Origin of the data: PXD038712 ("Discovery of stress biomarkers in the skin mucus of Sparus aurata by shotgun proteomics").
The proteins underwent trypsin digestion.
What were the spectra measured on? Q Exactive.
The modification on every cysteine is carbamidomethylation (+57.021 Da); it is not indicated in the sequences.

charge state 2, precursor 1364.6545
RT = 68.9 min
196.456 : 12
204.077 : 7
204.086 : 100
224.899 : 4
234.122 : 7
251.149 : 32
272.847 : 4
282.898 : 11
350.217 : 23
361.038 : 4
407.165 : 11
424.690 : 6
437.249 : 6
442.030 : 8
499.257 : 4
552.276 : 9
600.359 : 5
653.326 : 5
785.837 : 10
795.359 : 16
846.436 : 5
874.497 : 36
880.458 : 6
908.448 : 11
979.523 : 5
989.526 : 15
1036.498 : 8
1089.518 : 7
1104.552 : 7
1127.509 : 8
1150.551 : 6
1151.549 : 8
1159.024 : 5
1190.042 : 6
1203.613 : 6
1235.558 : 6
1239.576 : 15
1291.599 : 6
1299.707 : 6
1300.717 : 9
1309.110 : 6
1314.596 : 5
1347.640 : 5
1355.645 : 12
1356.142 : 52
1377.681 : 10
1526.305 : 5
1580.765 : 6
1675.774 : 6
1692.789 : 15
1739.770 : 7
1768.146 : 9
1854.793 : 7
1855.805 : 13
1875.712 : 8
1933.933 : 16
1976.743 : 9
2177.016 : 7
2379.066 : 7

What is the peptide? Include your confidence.
#1 IHVSDQDLQNSNSSVDDSRLEELK: very strong

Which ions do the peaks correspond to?
- b2, 251.149
- b3, 350.217
- b4, 437.249
- b5, 552.276
- b7, 795.359
- y7, 874.497
- b8, 908.448
- y8, 989.526
- b9, 1036.498
- y9, 1104.552
- b10, 1150.551
- b10 isotope, 1151.549
- y21++, 1190.042
- y10, 1203.613
- y22++, 1239.576
- b23++, 1291.599
- prec-H2O++, 1355.645
- prec-NH3++, 1356.142
- y12, 1377.681
- y15-NH3, 1675.774
- y15, 1692.789
- b16, 1739.770
- b17, 1854.793
- b17 isotope, 1855.805
- y17, 1933.933
- y19, 2177.016
- y21, 2379.066

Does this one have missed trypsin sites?
Cleavage did not occur after R19; the total is 1.